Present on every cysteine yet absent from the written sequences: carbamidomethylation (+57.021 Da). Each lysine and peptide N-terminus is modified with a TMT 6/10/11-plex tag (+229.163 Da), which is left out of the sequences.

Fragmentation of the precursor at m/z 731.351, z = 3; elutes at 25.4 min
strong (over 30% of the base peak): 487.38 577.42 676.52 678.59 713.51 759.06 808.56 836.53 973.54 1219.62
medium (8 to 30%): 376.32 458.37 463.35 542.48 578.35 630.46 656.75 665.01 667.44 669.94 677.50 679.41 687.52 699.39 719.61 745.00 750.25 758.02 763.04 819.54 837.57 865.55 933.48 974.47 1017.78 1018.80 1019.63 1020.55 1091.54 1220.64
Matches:
  CQCPSASAQHCVNSK (99%)
Modifications: only the fixed ones | Chemical formula: C82[13C]8H148N26[15N]2O29S3 | Calculated monoisotopic mass: 2191.0338 Da | Cleavages seen: 9 of 14 | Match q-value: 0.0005 | Protein match: Integrin beta-8 (Itgb8, Q0VBD0) | Protein's organism: Mus musculus | Measured neutral mass: 2191.031 Da | Residues whose order the peaks leave open: C1-C3, P4-A6, S7-A8
Peaks accounted for: y_1 (376.32), y_2 (463.35), y_6^2 (487.38), y_7-18^2 (542.48), y_3 (577.42), y_3+i (578.35), y_9^2 (630.46), b_10-18^2 (669.94), y_4 (676.52), y_4+i (677.50), y_12^2 (758.02), b_11^2 (759.06), b_12^2 (808.56), y_5-17 (819.54), y_5 (836.53), y_5+i (837.57), b_13^2 (865.55), b_6 (933.48), y_6 (973.54), y_6+i (974.47), b_8 (1091.54), b_9 (1219.62), b_9+i (1220.64)

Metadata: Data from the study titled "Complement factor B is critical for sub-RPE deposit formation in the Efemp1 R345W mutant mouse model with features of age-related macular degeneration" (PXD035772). Sample organism: Mus musculus. Peptides were generated by digestion with trypsin. MS instrument: Orbitrap Fusion Lumos | fragmentation: CID. Low-resolution MS/MS; allow 0.5 m/z on fragment masses.